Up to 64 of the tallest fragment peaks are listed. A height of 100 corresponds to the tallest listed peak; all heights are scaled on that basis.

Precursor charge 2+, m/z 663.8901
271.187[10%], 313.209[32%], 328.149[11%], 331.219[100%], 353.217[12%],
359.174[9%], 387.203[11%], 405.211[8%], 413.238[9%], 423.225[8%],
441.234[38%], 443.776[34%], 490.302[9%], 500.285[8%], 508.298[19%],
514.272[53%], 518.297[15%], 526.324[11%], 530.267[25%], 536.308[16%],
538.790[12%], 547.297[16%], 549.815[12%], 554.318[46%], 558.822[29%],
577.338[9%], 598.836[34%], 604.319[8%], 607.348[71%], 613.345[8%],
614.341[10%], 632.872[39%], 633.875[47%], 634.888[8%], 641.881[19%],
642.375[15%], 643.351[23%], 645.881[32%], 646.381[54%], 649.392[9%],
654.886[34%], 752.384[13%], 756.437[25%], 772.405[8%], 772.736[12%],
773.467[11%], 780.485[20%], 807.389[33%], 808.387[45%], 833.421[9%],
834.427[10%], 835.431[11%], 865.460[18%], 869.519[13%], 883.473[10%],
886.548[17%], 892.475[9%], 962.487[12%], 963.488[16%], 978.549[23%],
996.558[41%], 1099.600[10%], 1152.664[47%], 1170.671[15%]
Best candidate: IPTEILISERR (firm, 99%)
Molecular formula: C58H103N17O18
Calculated mass: 1325.7667 Da
Explained intensity: 57%
Cleavages seen: 8 of 10
Precursor neutral mass: 1325.766 Da
Peak labels: y2 = 331.219, y4 = 547.297, y6 = 773.467, y7 = 886.548, y7^2 = 443.776, y8^2 = 508.298, y9^2 = 558.822, y10^2 = 607.348, b4 = 441.234, b5 = 554.318, b7 = 780.485, b9 = 996.558, b10 = 1152.664, y2-H2O = 313.209, y4-NH3 = 530.267, y5-H2O = 642.375, y5-NH3 = 643.351, y6-NH3 = 756.437, y7-NH3 = 869.519, y9-NH3 = 1099.600, y9-H2O^2 = 549.815, y10-NH3^2 = 598.836, b4-H2O = 423.225, b5-H2O = 536.308, b6-H2O = 649.392, b9-H2O = 978.549, a4 = 413.238, a5 = 526.324, prec-H2O^2 = 654.886, internal PTE = 328.149

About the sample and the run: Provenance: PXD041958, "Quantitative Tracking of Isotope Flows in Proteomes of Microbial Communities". The peptides result from digestion with trypsin. MS2 spectra: CID, acquired on LTQ Orbitrap Velos.